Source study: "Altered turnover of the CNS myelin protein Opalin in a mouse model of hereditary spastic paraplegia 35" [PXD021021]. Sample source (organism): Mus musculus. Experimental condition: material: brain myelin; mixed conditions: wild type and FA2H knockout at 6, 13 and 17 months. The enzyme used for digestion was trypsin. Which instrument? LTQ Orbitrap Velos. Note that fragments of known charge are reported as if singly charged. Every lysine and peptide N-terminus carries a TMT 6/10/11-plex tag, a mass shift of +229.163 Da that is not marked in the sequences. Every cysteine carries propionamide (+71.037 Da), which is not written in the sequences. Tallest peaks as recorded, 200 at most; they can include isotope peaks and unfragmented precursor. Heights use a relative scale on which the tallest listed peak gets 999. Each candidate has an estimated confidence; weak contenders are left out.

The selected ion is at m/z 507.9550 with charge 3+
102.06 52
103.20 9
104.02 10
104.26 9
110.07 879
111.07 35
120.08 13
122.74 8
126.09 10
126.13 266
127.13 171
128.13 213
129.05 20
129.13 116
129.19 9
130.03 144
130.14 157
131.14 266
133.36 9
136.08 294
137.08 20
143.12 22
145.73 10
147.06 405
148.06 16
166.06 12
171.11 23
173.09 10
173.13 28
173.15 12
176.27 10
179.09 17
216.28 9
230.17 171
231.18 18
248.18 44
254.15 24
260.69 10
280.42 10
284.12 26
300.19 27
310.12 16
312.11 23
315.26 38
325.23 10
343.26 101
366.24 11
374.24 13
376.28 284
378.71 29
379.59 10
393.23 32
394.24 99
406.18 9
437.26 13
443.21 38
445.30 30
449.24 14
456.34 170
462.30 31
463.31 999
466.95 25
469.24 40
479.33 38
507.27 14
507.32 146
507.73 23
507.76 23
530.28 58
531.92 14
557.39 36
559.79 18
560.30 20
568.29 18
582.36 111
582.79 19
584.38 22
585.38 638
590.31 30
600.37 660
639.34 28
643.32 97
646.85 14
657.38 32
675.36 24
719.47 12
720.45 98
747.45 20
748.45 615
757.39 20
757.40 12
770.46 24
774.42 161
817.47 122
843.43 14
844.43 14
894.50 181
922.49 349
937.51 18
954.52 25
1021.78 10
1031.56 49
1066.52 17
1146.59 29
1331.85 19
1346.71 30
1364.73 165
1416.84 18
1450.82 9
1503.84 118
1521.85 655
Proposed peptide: LIEYCHSK [firm]
Mods: only the fixed ones
Precursor mass error: +0.3 ppm
Cleavages seen: 7 of 7
Species: Mus musculus
Precursor neutral mass: 1520.843 Da
Residues whose order the peaks leave open: none
Labelled peaks:
| m/z | ion |
|---|---|
| 102.06 | imm. E |
| 110.07 | imm. H |
| 111.07 | imm. H M+1 |
| 126.13 | reporter ion |
| 127.13 | reporter ion |
| 128.13 | reporter ion |
| 129.13 | reporter ion |
| 130.14 | reporter ion |
| 131.14 | reporter ion |
| 136.08 | imm. Y |
| 137.08 | imm. Y M+1 |
| 230.17 | whole tag |
| 231.18 | whole tag M+1 |
| 284.12 | internal CH-CO |
| 312.11 | internal CH |
| 315.26 | a1 |
| 343.26 | b1 |
| 376.28 | y1 |
| 378.71 | y4-H2O++ |
| 445.30 | y2-H2O |
| 456.34 | b2 |
| 463.31 | y2 |
| 469.24 | y5++ |
| 530.28 | b6++ |
| 557.39 | a3 |
| 582.36 | y3-H2O |
| 585.38 | b3 |
| 590.31 | y7++ |
| 600.37 | y3 |
| 720.45 | a4 |
| 748.45 | b4 |
| 757.39 | y4-NH3 |
| 774.42 | y4 |
| 894.50 | a5 |
| 922.49 | b5 |
| 1066.52 | y6 |
| 1146.59 | b7 |
| 1521.85 | precursor |